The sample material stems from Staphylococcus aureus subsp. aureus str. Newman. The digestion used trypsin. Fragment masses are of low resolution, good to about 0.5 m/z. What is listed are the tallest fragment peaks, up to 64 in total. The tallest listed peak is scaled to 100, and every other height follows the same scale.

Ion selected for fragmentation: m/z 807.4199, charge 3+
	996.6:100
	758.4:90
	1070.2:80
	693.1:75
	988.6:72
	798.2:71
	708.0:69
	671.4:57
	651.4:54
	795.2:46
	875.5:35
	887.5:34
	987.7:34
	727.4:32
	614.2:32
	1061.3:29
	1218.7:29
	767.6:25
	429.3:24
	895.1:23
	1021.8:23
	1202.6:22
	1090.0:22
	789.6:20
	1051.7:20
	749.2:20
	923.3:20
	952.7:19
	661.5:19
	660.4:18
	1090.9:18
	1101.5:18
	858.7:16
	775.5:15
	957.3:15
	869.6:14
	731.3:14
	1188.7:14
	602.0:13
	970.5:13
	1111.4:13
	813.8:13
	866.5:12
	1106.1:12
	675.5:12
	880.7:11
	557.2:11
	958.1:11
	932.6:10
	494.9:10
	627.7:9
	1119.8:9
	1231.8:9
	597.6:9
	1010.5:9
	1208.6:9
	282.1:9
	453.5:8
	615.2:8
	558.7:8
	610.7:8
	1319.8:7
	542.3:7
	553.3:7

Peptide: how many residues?
The peptide is 22 residues long.

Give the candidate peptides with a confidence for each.
VLDNGQHLELVTITESGGQFPR[Label:13C(6)15N(4)]
Conf.: very high
Alternatives: none in contention

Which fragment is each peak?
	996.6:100 b(19)++
	758.4:90 y(7)
	1070.2:80 b(20)++
	693.1:75 n/a
	988.6:72 y(9)
	798.2:71 n/a
	708.0:69 y(13)++
	671.4:57 y(6)
	651.4:54 y(12)++
	795.2:46 n/a
	875.5:35 b(16)++
	887.5:34 y(8)
	987.7:34 b(19)-H2O++
	727.4:32 n/a
	614.2:32 y(5)
	1061.3:29 b(20)-H2O++
	1218.7:29 b(11)
	767.6:25 b(14)++
	429.3:24 y(3)
	895.1:23 b(17)-H2O++
	1021.8:23 n/a
	1202.6:22 y(11)
	1090.0:22 n/a
	789.6:20 n/a
	1051.7:20 n/a
	749.2:20 n/a
	923.3:20 n/a
	952.7:19 y(17)-H2O++
	661.5:19 n/a
	660.4:18 b(12)++
	1090.9:18 n/a
	1101.5:18 y(10)
	858.7:16 n/a
	775.5:15 n/a
	957.3:15 n/a
	869.6:14 n/a
	731.3:14 n/a
	1188.7:14 n/a
	602.0:13 y(11)++
	970.5:13 y(9)-H2O
	1111.4:13 n/a
	813.8:13 n/a
	866.5:12 b(16)-H2O++
	1106.1:12 n/a
	675.5:12 n/a
	880.7:11 n/a
	557.2:11 n/a
	958.1:11 n/a
	932.6:10 b(18)++
	494.9:10 y(9)++ or b(9)-H2O++
	627.7:9 n/a
	1119.8:9 b(10)
	1231.8:9 n/a
	597.6:9 n/a
	1010.5:9 n/a
	1208.6:9 n/a
	282.1:9 y(2)
	453.5:8 n/a
	615.2:8 y(5) isotope
	558.7:8 n/a
	610.7:8 n/a
	1319.8:7 b(12)
	542.3:7 y(10)-H2O++
	553.3:7 n/a

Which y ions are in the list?
y2, y3, y5, y6, y7, y8, y9, y10, y11, y12 and y13.

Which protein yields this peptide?
Uncharacterized protein SAV1921 (SAV1921, Q99SW6), residues 270 to 291.